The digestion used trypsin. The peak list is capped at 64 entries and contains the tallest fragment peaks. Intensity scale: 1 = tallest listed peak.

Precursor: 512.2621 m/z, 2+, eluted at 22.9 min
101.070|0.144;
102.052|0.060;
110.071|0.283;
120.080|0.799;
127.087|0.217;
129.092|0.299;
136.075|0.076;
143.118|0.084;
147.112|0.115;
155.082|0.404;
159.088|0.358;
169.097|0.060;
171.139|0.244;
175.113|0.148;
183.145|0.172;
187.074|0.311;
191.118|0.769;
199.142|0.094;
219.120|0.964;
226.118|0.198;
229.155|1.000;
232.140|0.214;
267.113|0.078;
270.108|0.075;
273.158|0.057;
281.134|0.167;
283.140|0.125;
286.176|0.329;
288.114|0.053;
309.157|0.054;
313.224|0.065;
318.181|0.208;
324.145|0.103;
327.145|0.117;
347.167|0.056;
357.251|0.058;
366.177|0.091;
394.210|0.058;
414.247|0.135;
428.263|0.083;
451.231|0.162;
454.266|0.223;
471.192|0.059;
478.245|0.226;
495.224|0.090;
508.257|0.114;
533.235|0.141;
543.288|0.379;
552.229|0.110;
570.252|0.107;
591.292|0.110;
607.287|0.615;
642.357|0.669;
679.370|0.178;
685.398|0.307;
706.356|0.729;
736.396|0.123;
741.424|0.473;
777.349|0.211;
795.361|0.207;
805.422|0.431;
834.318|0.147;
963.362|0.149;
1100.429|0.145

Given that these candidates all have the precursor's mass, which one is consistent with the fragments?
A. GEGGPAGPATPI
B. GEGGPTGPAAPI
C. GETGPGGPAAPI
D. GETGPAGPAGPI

Chosen: D (GETGPAGPAGPI). The matched b and y ions number 3 for A, 3 for B, 6 for C and 9 for D.

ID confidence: 0.90
Fragment annotation:
b(2): 187.074
y(2): 229.155
b(3)-H2O: 270.108
y(3): 286.176
b(3): 288.114
y(5): 454.266
b(6)-H2O: 495.224
b(7): 570.252
y(8): 679.370
y(9): 736.396
b(10)-H2O: 777.349
b(10): 795.361